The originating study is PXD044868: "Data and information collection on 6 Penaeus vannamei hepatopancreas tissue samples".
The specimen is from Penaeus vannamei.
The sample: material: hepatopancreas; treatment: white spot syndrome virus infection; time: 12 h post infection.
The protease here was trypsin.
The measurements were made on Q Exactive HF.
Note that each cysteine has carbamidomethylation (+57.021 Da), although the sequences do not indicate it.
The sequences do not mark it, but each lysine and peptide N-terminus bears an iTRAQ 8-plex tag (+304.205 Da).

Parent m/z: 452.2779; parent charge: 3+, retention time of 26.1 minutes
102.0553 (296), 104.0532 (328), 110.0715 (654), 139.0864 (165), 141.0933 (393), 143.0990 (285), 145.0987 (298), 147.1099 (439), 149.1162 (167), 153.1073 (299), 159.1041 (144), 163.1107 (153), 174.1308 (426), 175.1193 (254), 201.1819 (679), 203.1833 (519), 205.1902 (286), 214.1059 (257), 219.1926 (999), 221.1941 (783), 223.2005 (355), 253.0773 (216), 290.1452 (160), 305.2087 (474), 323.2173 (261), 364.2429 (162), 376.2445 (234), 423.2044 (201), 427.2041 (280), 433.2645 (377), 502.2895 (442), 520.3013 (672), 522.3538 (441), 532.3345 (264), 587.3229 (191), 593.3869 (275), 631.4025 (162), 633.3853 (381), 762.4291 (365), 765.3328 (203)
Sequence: AGSLEAAK
How sure: firm
Intensity explained: 28% | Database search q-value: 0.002 | Protein match: ES1-like protein, mitochondrial (C7M84_000193, A0A423TX84) | Termini: one end was not made by the enzyme | Residues the ladder does not order: A7-K8
Identified fragments: imm E 102.0553 | tag ion 305.2087 | b1 376.2445 | b2 433.2645 | b3-H2O 502.2895 | b3 520.3013 | y2 522.3538 | y3 593.3869 | b4 633.3853 | b5 762.4291